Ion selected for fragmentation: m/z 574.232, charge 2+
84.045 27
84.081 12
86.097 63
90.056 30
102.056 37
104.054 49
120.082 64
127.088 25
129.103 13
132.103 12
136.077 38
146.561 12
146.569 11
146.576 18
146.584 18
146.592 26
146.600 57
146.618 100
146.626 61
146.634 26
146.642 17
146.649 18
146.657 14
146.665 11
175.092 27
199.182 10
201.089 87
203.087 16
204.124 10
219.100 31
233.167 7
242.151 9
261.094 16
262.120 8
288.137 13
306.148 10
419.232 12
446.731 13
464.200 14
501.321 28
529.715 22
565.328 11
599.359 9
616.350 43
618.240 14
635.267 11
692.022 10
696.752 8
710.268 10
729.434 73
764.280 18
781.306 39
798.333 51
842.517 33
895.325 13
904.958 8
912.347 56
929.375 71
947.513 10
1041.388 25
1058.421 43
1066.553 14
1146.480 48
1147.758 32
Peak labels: 90.06 [y1] | 219.10 [y2] | 203.09 [b2] | 464.20 [b4] | 635.27 [b6] | 798.33 [b7] | 929.38 [b8] | 1058.42 [b9] | 201.09 [y2-H2O] | 618.24 [b6-NH3] | 781.31 [b7-NH3] | 912.35 [b8-NH3] | 1041.39 [b9-NH3] | 175.09 [a2] | 84.05 [imm(E-H2O)] | 102.06 [imm(E)] | 104.05 [imm(M)] | 120.08 [imm(F)] | 136.08 [imm(Y)]
Best hit: AMFNGNYMEA
Posterior probability: 99%
Modifications: none | Elemental formula: C49H70N12O16S2 | Share of listed intensity explained: 42% | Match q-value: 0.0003 | Source protein: Rho-related BTB domain-containing protein 3 (RHOBTB3, O94955) | Taxon: Homo sapiens

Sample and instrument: The sample under study is from Homo sapiens. The sample: run type: fraction series; strain: SK-N-MC expressing HLA-A*02:01; material: cells; health: Ewing sarcoma; treatment: untreated; extract: HLA class I peptides (bb7.2 immunoprecipitation); fraction: 10. Keep in mind that nobody digested this sample with a protease before measuring it. Instrument | Orbitrap Fusion.